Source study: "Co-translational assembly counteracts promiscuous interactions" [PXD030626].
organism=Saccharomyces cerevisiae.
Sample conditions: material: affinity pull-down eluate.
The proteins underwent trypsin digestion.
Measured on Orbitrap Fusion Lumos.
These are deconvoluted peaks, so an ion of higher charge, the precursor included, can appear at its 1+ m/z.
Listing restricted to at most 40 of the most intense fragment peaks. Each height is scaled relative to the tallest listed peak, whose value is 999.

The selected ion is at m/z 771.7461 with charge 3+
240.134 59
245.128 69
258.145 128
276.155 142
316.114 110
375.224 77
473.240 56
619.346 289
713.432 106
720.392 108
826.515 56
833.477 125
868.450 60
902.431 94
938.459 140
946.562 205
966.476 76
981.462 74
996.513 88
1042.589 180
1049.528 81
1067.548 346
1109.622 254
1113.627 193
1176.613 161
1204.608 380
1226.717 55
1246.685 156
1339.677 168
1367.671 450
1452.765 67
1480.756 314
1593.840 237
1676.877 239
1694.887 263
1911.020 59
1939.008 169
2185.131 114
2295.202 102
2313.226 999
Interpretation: KGPNTIQEQAHYIITPFVEK - confident, 99%
Mods: none; Elemental formula: C106H165N27O31; Error: -0.0 ppm; Cleavages seen: 11 of 19; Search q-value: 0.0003; Source protein: Midasin (MDN1, Q12019); Position in protein: 1044-1063; Residues the ladder does not order: G2-E8, P16-F17, E19-K20
Labelled peaks:
- internal-PF, 245.13
- y2-H2O, 258.15
- y2, 276.16
- y3, 375.22
- internal-PFVE, 473.24
- y5, 619.35
- y6, 720.39
- y7, 833.48
- b8, 868.45
- y8, 946.56
- b9, 996.51
- b10, 1067.55
- y9, 1109.62
- a11, 1176.61
- b11, 1204.61
- y10, 1246.69
- a12, 1339.68
- b12, 1367.67
- a13, 1452.77
- b13, 1480.76
- b14, 1593.84
- b15-H2O, 1676.88
- b15, 1694.89
- a17, 1911.02
- b17, 1939.01
- y19, 2185.13
- parent, 2313.23